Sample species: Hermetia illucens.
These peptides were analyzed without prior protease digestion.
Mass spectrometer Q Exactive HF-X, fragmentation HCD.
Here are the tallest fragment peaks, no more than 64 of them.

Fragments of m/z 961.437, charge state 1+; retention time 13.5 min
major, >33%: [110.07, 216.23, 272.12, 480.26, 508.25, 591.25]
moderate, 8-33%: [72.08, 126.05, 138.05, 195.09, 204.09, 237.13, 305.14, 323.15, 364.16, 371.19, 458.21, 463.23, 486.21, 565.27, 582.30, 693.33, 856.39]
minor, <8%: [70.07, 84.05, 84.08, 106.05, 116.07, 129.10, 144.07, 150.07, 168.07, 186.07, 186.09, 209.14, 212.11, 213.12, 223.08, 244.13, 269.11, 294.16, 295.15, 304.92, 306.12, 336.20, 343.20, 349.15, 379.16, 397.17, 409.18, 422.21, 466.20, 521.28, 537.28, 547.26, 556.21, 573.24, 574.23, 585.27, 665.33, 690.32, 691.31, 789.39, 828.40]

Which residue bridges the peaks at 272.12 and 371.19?
The spacing of 99.07 matches valine (V), whose residue mass is 99.07.

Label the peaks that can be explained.
imm V (72.08); imm Q-NH3 (84.05); y1 (106.05); imm H (110.07); internal-HG (195.09); internal-VH-CO (209.14); internal-VH (237.13); a3 (244.13); y2 (269.11); b3 (272.12); internal-VHG (294.16); internal-HGQ (323.15); internal-VVH (336.20); a4 (343.20); internal-GQY (349.15); b4 (371.19); y3-H2O (379.16); y3 (397.17); internal-VHGQ (422.21); a5 (480.26); internal-HGQY (486.21); b5 (508.25); a6 (537.28); b6-H2O (547.26); b6 (565.27); y5-H2O (573.24); y5-NH3 (574.23); y5 (591.25); a7 (665.33); y6 (690.32); b7 (693.33); y7 (789.39); a8 (828.40); b8 (856.39)

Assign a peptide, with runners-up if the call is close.
1. GDVVHGQYS: secure